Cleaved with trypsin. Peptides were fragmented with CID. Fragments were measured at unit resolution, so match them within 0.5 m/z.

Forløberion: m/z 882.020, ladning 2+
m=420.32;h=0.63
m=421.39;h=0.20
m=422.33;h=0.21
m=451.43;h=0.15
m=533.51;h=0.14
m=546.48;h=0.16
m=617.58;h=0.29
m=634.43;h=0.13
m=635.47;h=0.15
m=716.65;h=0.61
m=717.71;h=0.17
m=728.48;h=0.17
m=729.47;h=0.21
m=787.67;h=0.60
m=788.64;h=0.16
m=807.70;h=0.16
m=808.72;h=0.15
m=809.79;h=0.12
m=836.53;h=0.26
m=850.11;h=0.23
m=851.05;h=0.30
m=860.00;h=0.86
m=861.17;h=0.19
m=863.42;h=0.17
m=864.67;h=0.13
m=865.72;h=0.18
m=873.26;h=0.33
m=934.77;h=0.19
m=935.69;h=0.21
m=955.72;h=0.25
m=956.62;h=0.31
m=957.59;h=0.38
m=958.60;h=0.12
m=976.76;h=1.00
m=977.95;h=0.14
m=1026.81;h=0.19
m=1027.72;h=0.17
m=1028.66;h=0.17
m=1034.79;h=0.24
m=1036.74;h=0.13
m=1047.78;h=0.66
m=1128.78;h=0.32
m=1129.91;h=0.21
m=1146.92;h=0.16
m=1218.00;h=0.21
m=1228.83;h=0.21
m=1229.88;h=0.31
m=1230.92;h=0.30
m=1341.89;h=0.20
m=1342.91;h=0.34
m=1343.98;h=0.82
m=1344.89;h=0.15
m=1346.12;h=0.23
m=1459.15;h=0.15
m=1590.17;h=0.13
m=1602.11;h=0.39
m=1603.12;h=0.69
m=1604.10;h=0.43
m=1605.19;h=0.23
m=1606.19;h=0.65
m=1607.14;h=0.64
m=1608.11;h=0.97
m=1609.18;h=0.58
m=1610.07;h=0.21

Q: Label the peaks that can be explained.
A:
ion	m/z
y1 +K[TMTpro]	451.43
y6	976.76
y7 +A	1047.78
y8 +V	1146.92
b3 +[TMTpro]-LGA	546.48
b4 +A	617.58
b5 +V	716.65
b6 +A	787.67
precursor-H2O++	873.26
b5 M+1	717.71
b6 M+1	788.64
y6 M+1	977.95

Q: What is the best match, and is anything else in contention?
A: [TMTpro]-LGAAVAPEGNQK[TMTpro]
How sure: very strong

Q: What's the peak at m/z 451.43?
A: The ion at m/z 451.43 is y1, corresponding to the last residue (K), charge 1+.

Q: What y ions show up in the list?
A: y1, y6, y7 and y8.

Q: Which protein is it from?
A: Distal membrane-arm assembly complex protein 2 (DMAC2, Q9NW81), residues 25 to 36.

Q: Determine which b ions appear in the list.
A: b3, b4, b5 and b6.